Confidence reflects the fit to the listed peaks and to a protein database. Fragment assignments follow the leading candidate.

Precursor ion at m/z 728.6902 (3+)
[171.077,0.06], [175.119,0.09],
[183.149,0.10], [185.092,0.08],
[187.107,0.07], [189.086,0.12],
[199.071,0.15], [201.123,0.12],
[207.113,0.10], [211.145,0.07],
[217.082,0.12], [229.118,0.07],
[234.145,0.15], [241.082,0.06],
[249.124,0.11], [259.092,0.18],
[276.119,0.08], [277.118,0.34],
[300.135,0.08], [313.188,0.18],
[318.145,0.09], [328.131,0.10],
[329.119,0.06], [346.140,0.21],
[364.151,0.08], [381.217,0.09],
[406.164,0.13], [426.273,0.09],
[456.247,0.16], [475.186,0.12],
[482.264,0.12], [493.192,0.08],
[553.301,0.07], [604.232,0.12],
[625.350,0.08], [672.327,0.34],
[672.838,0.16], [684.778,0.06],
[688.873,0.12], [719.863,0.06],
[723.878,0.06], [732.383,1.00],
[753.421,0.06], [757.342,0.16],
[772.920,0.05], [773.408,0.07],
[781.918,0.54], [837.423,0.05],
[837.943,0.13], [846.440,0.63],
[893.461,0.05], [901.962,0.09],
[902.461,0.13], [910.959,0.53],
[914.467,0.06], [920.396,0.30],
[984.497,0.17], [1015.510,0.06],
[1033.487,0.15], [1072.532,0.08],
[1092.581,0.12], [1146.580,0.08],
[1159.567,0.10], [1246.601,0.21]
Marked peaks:
* 234.145 = y2 +SK
* 381.217 = y3 +F
* 482.264 = y4 +T
* 553.301 = y5 +A
* 753.421 = y7 +TV
* 1092.581 = y10 +PQN
* 688.873 = y12^2 +QR
* 732.383 = y13^2 +S
* 781.918 = y14^2 +V
* 846.440 = y15^2 +E
* 910.959 = y16^2 +E
* 984.497 = y17^2 +F
* 217.082 = b2 +ES
* 364.151 = b3 +F
* 493.192 = b4 +E
* 723.878 = y13-NH3^2
* 772.920 = y14-H2O^2
* 773.408 = y14-NH3^2
* 837.423 = y15-H2O^2
* 901.962 = y16-H2O^2
* 902.461 = y16-NH3^2
* 199.071 = b2-H2O
* 346.140 = b3-H2O
* 475.186 = b4-H2O
* 604.232 = b5-H2O
* 189.086 = a2
* 187.107 = int VS
* 201.123 = int TV
* 229.118 = int EV
* 241.082 = int EE-H2O
* 249.124 = int TF
* 259.092 = int EE
* 277.118 = int FE
* 406.164 = int FEE
Candidates, best first:
1) ESFEEVSQRPQNTVATFSK, 99%
Calculated mass: 2183.0495 Da; Matched intensity: 64%; From protein: Valine--tRNA ligase (valS, O67411); Termini: one end was not made by the enzyme; Order not shown by the fragments: E1-S2, Q8-R9, P10-N12, T13-V14, S18-K19

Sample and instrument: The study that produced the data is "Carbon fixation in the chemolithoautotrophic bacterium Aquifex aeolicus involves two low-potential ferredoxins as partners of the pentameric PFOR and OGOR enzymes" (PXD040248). The analysed material came from Aquifex aeolicus. The sample: strain: VF5; material: cells; medium: SME mineral medium with thiosulfate under H2/CO2; time: late exponential phase; extract: total protein extract (5% SDS), S-Trap digestion. Enzymatic digestion was performed using trypsin. Fragmentation was carried out by HCD, with Q Exactive as the instrument.